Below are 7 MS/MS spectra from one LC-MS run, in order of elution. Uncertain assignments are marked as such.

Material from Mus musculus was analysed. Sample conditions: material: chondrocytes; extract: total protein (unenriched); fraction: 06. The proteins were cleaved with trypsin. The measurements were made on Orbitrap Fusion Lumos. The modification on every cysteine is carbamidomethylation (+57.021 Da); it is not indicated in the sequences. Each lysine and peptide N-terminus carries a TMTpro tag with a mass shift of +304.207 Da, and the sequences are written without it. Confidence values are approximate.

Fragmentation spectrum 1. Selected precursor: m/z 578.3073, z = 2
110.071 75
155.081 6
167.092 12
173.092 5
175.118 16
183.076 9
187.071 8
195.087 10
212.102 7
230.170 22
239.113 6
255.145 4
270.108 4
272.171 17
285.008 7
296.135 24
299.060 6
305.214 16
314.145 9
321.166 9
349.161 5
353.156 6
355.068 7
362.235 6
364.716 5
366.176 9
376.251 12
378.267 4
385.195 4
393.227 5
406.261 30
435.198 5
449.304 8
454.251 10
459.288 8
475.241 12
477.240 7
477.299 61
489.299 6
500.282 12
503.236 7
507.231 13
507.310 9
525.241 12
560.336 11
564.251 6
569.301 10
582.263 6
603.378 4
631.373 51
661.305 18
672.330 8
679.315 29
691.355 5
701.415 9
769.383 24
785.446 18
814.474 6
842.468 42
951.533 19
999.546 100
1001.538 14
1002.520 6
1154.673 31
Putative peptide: TAPGPGGHTG (prob. 0.99)
Neutral mass: 1154.600 Da
Annotated peaks: y3 = 314.15, y6 = 525.24, y7 = 582.26, y8 = 679.32, b1 = 406.26, b2 = 477.30, b4 = 631.37, b6 = 785.45, b7 = 842.47, y3-18 = 296.14, y4-18 = 353.16, y6-18 = 507.23, y7-18 = 564.25, y8-18 = 661.31, b2-18 = 459.29, a1 = 378.27, a2 = 449.30, a4 = 603.38, a7 = 814.47, precursor-18(2+) = 569.30, internal-PG = 155.08, internal-GH-28 = 167.09, internal-GH = 195.09, internal-GPG = 212.10, internal-HT = 239.11, internal-PGGH = 349.16, internal-PGPGG = 366.18, internal-PGPGGH = 503.24, imm. H = 110.07, cleaved tag = 305.21

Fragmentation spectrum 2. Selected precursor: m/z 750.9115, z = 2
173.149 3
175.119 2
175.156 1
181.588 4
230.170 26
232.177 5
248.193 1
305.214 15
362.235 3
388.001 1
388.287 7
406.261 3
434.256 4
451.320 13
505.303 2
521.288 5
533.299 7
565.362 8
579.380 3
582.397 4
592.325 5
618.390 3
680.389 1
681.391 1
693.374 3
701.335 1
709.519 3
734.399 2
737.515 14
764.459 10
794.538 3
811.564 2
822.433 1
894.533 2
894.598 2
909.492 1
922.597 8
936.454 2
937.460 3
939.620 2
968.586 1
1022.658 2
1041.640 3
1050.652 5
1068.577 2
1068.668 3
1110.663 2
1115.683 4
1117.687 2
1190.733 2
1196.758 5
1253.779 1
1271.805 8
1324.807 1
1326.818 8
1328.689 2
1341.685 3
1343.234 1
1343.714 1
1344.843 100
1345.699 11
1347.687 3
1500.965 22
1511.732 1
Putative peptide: ESATQDNK (prob. 0.90)
Protein match: E3 SUMO-protein ligase RanBP2 (Ranbp2, Q9ERU9)
Neutral mass: 1499.808 Da
Annotated peaks: y1 = 451.32, y2 = 565.36, y3 = 680.39, y5 = 909.49, b1 = 434.26, b2 = 521.29, b3 = 592.33, b4 = 693.37, b6 = 936.45, a1 = 406.26, cleaved tag = 305.21

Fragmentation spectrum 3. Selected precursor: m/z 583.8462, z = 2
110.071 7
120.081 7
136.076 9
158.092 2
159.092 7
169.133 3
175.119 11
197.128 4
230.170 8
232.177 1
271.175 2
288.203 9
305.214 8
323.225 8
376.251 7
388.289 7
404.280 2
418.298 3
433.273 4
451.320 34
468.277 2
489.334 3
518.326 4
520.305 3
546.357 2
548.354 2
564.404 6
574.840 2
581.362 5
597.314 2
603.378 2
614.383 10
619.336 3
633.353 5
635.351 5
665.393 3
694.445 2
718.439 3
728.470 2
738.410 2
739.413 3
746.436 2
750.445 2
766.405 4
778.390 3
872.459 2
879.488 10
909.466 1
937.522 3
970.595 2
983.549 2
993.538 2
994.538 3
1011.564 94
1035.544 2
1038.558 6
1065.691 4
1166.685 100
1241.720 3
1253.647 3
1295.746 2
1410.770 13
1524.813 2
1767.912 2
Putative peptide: AGGEFLLR (prob. 0.80) or QIGFEIR (prob. 0.05)
Neutral mass: 1165.678 Da
Annotated peaks for the first candidate: y1 = 175.12, y2 = 288.20, y4 = 548.35, b1 = 376.25, b2 = 433.27, b4 = 619.34, b5 = 766.41, b6 = 879.49, y1-17 = 158.09, y2-17 = 271.18, a5 = 738.41, precursor-18(2+) = 574.84, precursor = 1166.69, imm. F = 120.08, cleaved tag = 305.21

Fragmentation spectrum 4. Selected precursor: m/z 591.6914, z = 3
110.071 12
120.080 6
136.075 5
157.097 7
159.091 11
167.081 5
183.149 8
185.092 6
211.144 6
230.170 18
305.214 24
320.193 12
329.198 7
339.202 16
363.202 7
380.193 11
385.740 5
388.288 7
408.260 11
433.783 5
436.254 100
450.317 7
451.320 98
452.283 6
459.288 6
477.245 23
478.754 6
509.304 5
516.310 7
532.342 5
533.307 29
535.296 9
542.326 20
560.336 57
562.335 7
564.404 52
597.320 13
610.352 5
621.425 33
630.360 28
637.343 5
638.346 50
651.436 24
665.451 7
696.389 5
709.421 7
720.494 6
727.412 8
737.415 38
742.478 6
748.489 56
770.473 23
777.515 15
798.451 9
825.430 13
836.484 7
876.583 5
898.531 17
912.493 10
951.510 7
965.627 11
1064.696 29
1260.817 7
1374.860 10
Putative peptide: MPPPANLPSLK (prob. 0.99)
Neutral mass: 1772.052 Da
Annotated peaks: y1 = 451.32, y2 = 564.40, y3 = 651.44, y4 = 748.49, b1 = 436.25, b2 = 533.31, b3 = 630.36, b4 = 727.41, b5 = 798.45, b6 = 912.49, a1 = 408.26, internal-PPPA = 363.20, internal-PPAN = 380.19, internal-PPPAN = 477.25, cleaved tag = 305.21

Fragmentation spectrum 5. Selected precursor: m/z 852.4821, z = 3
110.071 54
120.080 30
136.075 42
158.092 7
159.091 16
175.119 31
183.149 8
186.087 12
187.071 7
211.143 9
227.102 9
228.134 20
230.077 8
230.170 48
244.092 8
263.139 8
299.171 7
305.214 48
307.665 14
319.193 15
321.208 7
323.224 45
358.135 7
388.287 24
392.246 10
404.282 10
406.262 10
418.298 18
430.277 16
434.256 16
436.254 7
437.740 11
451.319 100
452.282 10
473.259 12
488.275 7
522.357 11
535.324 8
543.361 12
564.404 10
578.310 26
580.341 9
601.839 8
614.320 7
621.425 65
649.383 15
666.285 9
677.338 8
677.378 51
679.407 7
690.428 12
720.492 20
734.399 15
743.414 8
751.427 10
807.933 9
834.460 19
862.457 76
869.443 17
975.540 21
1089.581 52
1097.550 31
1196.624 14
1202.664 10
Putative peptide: ESGVGQINIQDNYLVGLK (prob. 0.99)
Neutral mass: 2554.424 Da
Annotated peaks: y1 = 451.32, y2 = 564.40, y3 = 621.43, y4 = 720.49, b1 = 434.26, b3 = 578.31, b4 = 677.38, b5 = 734.40, b6 = 862.46, b7 = 975.54, b8 = 1089.58, b9 = 1202.66, a1 = 406.26, a4 = 649.38, a6 = 834.46, internal-GQ-28 = 158.09, internal-GQ = 186.09, internal-IN = 228.13, internal-DN = 230.08, internal-QD = 244.09, internal-GQI = 299.17, internal-QDN = 358.14, imm. Y = 136.08, cleaved tag = 305.21

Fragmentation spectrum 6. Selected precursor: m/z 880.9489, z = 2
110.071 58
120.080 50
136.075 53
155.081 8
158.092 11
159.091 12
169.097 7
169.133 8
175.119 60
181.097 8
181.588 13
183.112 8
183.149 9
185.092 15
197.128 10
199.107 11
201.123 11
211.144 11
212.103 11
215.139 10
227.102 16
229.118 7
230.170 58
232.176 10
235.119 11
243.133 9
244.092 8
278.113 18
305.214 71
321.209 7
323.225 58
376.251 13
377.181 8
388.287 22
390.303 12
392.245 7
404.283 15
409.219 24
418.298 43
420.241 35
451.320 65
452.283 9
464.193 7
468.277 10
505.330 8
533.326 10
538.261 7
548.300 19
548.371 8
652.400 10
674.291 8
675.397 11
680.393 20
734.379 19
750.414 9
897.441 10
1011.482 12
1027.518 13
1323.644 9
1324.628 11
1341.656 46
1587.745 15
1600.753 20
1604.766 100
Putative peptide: DQWYNVLEFSR (prob. 0.99)
Protein match: DCN1-like protein 5 (Dcun1d5, Q9CXV9)
Neutral mass: 1759.883 Da
Annotated peaks: y1 = 175.12, y3 = 409.22, y4 = 538.26, y6 = 750.41, y8 = 1027.52, y10 = 1341.66, b1 = 420.24, b2 = 548.30, b3 = 734.38, b4 = 897.44, b5 = 1011.48, y1-17 = 158.09, y10-18 = 1323.64, y10-17 = 1324.63, a1 = 392.25, internal-YNV = 377.18, internal-WYN = 464.19, imm. F = 120.08, imm. Y = 136.08, imm. W = 159.09, cleaved tag = 305.21

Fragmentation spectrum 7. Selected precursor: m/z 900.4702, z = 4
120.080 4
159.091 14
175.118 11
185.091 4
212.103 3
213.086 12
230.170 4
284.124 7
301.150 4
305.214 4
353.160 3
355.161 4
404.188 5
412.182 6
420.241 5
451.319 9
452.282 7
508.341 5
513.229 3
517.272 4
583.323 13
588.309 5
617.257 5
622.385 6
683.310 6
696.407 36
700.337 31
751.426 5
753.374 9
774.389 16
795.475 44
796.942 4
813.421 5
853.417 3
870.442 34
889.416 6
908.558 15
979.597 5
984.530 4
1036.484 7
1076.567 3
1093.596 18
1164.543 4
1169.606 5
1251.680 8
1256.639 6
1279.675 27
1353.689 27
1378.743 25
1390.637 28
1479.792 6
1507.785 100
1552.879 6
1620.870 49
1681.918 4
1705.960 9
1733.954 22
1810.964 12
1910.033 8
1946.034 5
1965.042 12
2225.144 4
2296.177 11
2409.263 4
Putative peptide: REEFVQWVELLPDAQTPSWLGLPNNAER (prob. 0.99)
Protein match: Cytoplasmic dynein 1 heavy chain 1 (Dync1h1, Q9JHU4)
Neutral mass: 3597.852 Da
Annotated peaks: y1 = 175.12, y6 = 700.34, y7 = 813.42, y8 = 870.44, y10 = 1169.61, y11 = 1256.64, y12 = 1353.69, b6 = 1093.60, b7 = 1279.68, b8 = 1378.74, b9 = 1507.79, b10 = 1620.87, b11 = 1733.95, b13 = 1946.03, y6-17 = 683.31, y8-17 = 853.42, b6-17 = 1076.57, a7 = 1251.68, a9 = 1479.79, a11 = 1705.96, internal-PS = 185.09, internal-PN = 212.10, internal-PD = 213.09, internal-PDA = 284.12, internal-AQT = 301.15, internal-PDAQ = 412.18, internal-PDAQT = 513.23, imm. F = 120.08, imm. W = 159.09, cleaved tag = 305.21
Likely interfering peptide: FMLVLASNQPEQFDWAINDR/3 at m/z 900.13, with y3 = 404.19, y4 = 517.27, b2 = 583.32, y5 = 588.31, b3 = 696.41, y6 = 774.39, b4 = 795.48, y7 = 889.42, b5 = 908.56, b6 = 979.60, y8 = 1036.48, y9 = 1164.54, y11 = 1390.64